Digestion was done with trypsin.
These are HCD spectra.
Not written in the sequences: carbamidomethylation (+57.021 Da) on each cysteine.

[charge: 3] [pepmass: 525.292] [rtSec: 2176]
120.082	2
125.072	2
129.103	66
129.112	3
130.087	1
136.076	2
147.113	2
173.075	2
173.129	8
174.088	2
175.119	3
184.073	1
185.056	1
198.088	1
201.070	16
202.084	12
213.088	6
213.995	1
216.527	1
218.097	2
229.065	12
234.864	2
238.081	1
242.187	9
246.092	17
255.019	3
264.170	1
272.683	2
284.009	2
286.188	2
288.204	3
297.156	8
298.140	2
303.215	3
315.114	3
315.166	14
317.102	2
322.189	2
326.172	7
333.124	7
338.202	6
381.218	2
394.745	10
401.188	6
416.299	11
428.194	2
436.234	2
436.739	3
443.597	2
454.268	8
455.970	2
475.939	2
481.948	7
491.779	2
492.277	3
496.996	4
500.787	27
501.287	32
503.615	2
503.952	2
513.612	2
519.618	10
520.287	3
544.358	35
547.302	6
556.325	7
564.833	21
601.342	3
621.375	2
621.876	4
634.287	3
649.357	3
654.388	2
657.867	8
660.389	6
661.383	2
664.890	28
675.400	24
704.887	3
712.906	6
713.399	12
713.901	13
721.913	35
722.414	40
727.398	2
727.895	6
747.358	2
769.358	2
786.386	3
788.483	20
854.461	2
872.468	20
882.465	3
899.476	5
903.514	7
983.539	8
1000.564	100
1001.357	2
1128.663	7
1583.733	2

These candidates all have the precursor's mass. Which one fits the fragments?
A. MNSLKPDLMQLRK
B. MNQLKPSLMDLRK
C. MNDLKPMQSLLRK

Option A. The counts of b and y ions that match are 21 for A, 6 for B and 6 for C.

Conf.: very strong
Fragment assignments:
* 147.11 = y1
* 303.22 = y2
* 416.30 = y3
* 544.36 = y4
* 272.68 = y4^2+
* 675.40 = y5
* 338.20 = y5^2+
* 788.48 = y6
* 394.75 = y6^2+
* 903.51 = y7
* 1000.56 = y8
* 500.79 = y8^2+
* 1128.66 = y9
* 564.83 = y9^2+
* 621.38 = y10^2+
* 664.89 = y11^2+
* 443.60 = y11^3+
* 721.91 = y12^2+
* 246.09 = b2
* 333.12 = b3
* 786.39 = b7
* 899.48 = b8
* 129.10 = y1-H2O
* 130.09 = y1-NH3
* 286.19 = y2-NH3
* 264.17 = y4-NH3^2+
* 983.54 = y8-NH3
* 491.78 = y8-H2O^2+
* 492.28 = y8-NH3^2+
* 556.33 = y9-NH3^2+
* 712.91 = y12-H2O^2+
* 713.40 = y12-NH3^2+
* 229.07 = b2-NH3
* 315.11 = b3-H2O
* 428.19 = b4-H2O
* 769.36 = b7-NH3
* 218.10 = a2
* 519.62 = precursor-NH3^3+
* 174.09 = internal NS-CO
* 184.07 = internal NS-H2O
* 202.08 = internal NS
* 213.09 = internal PD
* 242.19 = internal LK
* 297.16 = internal NSL-H2O
* 315.17 = internal NSL
* 326.17 = internal PDL
* 454.27 = internal LKPD
* 501.29 = y8^2+ isotope
* 713.90 = y12-NH3^2+ isotope
* 722.41 = y12^2+ isotope